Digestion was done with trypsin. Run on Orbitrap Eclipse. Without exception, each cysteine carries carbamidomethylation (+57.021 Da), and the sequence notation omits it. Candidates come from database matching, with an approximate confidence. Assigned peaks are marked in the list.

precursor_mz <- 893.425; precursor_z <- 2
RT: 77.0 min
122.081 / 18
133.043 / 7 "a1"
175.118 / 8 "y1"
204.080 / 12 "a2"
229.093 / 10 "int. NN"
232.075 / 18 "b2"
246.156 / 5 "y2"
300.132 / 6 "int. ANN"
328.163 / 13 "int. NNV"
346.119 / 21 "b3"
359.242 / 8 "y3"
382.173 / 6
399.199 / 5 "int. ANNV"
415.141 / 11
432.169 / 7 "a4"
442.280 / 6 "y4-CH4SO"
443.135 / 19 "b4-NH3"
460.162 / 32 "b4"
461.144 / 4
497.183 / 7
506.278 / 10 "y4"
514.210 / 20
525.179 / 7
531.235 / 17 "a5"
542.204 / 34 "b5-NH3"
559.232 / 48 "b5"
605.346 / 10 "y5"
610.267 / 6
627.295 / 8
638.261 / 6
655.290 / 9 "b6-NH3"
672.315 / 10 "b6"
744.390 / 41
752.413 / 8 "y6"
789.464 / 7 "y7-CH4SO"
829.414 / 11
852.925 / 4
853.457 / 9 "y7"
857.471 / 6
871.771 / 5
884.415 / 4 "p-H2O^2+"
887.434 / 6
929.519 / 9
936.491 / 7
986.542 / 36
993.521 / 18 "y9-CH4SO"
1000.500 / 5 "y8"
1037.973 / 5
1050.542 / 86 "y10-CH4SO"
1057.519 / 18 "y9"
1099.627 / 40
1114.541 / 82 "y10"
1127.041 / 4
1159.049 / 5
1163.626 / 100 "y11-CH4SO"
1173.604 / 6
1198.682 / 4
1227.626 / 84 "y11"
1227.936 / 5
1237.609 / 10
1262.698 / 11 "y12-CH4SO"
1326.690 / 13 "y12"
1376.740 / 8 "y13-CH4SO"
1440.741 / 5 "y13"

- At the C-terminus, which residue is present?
  R = arginine.

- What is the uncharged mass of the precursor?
  The expression (m/z − 1.00728) × 2 evaluates to 1784.835 Da.

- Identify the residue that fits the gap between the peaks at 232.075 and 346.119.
  Observed 114.044, residue mass 114.043, matched to asparagine (N).

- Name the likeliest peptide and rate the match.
  CANNVLGGM[+15.9949]TFVM[+15.9949]LAR
P(correct): 99%

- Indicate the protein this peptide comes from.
  Protein RETICULATA-RELATED 3 (KIW84_033874, A0A9D4XWY1, Pisum sativum), residues 287 to 302.

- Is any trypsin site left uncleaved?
  Count: 0.

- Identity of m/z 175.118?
  At m/z 175.118: y1, corresponding to the last residue (R), charge 1+.